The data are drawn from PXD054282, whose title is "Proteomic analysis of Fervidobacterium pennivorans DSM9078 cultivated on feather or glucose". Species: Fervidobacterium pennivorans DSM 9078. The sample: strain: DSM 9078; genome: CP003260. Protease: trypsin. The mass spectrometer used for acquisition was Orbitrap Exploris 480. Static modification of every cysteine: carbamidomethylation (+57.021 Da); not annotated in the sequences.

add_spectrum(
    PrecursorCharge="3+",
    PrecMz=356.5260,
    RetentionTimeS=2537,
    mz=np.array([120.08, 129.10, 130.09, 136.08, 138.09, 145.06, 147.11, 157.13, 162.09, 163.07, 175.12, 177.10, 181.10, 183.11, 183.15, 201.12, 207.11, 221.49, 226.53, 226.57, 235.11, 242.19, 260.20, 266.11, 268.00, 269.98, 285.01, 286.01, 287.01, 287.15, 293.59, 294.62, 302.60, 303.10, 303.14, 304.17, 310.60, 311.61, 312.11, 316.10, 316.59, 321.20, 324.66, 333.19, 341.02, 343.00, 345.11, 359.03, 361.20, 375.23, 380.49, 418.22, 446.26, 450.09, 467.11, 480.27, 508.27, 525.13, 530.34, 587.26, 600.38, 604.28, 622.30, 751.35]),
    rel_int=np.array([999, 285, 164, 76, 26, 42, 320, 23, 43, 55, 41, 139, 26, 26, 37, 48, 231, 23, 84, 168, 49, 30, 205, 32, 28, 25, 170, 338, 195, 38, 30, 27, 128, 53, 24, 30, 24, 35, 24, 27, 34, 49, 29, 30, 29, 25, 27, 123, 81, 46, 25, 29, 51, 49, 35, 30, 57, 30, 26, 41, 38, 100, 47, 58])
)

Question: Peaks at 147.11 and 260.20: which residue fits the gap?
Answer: Peak-to-peak difference 113.09; matches leucine or isoleucine (L/I), residue mass 113.08.

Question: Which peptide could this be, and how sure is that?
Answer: GFRFNADIK
Chance of being right: 99%

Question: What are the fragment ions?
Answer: 120.08 immonium F; 129.10 y1-H2O; 130.09 y1-NH3; 147.11 y1; 177.10 a2; 181.10 b3(2+); 242.19 y2-H2O; 260.20 y2; 303.14 b5-NH3(2+); 361.20 b3; 375.23 y3; 418.22 int(RFN); 446.26 y4; 480.27 a4; 508.27 b4; 622.30 b5

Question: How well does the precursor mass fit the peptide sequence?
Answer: The calculated m/z equals 356.5259; accordingly, the error equals +0.2 ppm.

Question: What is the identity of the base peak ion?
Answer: The peak at m/z 120.08 belongs to immonium F, i.e. the immonium ion of phenylalanine.

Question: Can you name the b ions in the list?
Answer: b3, b4 and b5.

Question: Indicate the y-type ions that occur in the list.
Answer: y1, y2, y3 and y4.